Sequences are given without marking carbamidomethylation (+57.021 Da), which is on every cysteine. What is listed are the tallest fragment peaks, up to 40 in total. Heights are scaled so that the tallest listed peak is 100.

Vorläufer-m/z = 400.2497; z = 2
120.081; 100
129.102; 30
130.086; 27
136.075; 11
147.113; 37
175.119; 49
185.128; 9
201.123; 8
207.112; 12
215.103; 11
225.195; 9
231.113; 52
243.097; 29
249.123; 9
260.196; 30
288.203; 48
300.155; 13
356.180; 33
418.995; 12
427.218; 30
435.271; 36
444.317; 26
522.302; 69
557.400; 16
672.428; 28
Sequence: [Delta:H(2)C(2)]-TDIAIIK
Posterior probability: 85%
Lower-ranked matches: nothing close
Cleavages seen: 6 of 6
Protein: Serine protease (NAMH_0044, B9L778)
Location: 147-153
Order taken from the database: none
Peaks accounted for: 129.10 y1-H2O | 130.09 y1-NH3 | 147.11 y1 | 185.13 internal IA | 215.10 a2 | 243.10 b2 | 260.20 y2 | 300.16 internal DIA | 356.18 b3 | 427.22 b4 | 444.32 y4 | 557.40 y5 | 672.43 y6

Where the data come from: Species sampled: Nautilia sp. PV-1. Recorded for this sample: strain: PV-1; material: cells; genome: NZ_CP026530. Proteins were digested with trypsin. Spectrometer: Q Exactive HF.